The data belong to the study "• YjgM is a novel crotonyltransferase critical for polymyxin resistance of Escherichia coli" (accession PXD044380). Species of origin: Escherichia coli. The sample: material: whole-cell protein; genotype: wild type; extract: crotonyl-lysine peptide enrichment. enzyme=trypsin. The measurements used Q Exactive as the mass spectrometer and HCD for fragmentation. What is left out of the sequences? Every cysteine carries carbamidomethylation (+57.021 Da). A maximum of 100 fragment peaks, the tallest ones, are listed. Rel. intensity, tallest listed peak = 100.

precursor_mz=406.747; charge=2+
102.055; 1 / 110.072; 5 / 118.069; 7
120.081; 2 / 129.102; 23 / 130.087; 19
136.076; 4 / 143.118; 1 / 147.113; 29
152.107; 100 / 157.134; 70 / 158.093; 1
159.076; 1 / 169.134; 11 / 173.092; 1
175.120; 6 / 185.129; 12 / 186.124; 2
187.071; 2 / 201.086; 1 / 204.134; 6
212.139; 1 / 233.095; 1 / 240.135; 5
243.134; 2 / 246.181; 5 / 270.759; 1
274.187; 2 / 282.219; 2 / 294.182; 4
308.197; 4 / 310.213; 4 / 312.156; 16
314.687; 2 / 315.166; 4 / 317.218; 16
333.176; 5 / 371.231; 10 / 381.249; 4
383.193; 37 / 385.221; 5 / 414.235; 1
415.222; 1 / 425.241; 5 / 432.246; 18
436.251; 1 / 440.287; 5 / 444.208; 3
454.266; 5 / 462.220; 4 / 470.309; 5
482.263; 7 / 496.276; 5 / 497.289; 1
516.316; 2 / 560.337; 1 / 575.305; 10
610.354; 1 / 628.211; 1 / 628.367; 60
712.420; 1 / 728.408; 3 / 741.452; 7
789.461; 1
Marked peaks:
ion	m/z
y1 +K	147.11
y2 +V	246.18
y3 +A	317.22
y4 +D	432.25
y5 +K[Crotonyl]	628.37
y5²⁺	314.69
y6 +L	741.45
y6²⁺	371.23
b2 +AL	185.13
b3 +K[Crotonyl]	381.25
b4 +D	496.28
y1-H2O	129.10
y1-NH3	130.09
y4-H2O	414.24
y4-NH3	415.22
y5-H2O	610.35
a2	157.13
int(DA-CO)	159.08
int(DA)	187.07
int(LK[Crotonyl]-CO)	282.22
int(LK[Crotonyl])	310.21
int(K[Crotonyl]D)	312.16
int(K[Crotonyl]DA)	383.19
int(LK[Crotonyl]D)	425.24
int(K[Crotonyl]DAV)	482.26
Possible identities: {"ALK[Crotonyl]DAVK": "very high"}
PTMs: crotonylation on K3
Molecular formula: C37H65N9O11
Theoretical neutral mass: 811.4804 Da
Share of listed intensity explained: 61%
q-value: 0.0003
Taxon: Escherichia coli
Order not shown by the fragments: none